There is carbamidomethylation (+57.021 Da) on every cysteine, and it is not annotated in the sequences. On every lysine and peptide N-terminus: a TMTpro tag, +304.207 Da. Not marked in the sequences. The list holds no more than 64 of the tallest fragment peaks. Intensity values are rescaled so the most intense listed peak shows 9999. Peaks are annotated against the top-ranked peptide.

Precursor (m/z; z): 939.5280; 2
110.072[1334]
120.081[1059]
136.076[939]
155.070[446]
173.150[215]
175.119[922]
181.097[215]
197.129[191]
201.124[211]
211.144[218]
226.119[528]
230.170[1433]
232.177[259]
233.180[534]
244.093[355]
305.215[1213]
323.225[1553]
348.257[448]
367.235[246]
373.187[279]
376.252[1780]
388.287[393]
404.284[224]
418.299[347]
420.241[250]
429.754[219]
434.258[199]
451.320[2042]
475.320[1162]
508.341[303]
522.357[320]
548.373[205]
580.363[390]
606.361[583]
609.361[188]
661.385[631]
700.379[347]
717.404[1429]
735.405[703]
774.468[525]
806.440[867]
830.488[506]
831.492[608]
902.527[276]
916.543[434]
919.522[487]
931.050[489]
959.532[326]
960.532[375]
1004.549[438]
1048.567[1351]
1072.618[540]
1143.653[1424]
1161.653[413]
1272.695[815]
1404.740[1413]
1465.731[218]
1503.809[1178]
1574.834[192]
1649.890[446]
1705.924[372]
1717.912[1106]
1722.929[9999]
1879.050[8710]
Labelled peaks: Imm-F at 120.081 | y1 at 175.119 | cleaved tag at 305.215 | a1 at 348.257 | PQF internal at 373.187 | b1 at 376.252 | b2 at 475.320 | b3 at 606.361 | y6-NH3 at 700.379 | y6 at 717.404 | b4 at 735.405 | b5 at 806.440 | y7 at 830.488 | b6 at 919.522 | y8 at 959.532 | y8 isotope at 960.532 | b7 at 1048.567 | y9 at 1072.618 | y10 at 1143.653 | b8 at 1161.653 | y11 at 1272.695
Rank 1: AVMEAIEIPQFIGR (99%)
Molecular formula: C79[13C]7H141N19[15N]2O23S
Calculated monoisotopic mass: 1877.0405 Da
Error: +0.5 ppm
Intensity explained: 29%
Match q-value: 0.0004
Observed mass: 1877.041 Da
Order not shown by the fragments: P9-G13

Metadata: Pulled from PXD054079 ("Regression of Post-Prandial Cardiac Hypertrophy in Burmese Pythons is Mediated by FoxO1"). This one is from Python bivittatus. Sample conditions: material: heart ventricle tissue; mixed: pooled feeding timepoints (TMT multiplex). The protease here was trypsin. Which instrument? Q Exactive HF-X. Processing: isotope clusters collapsed and converted to charge 1; other peaks left as measured.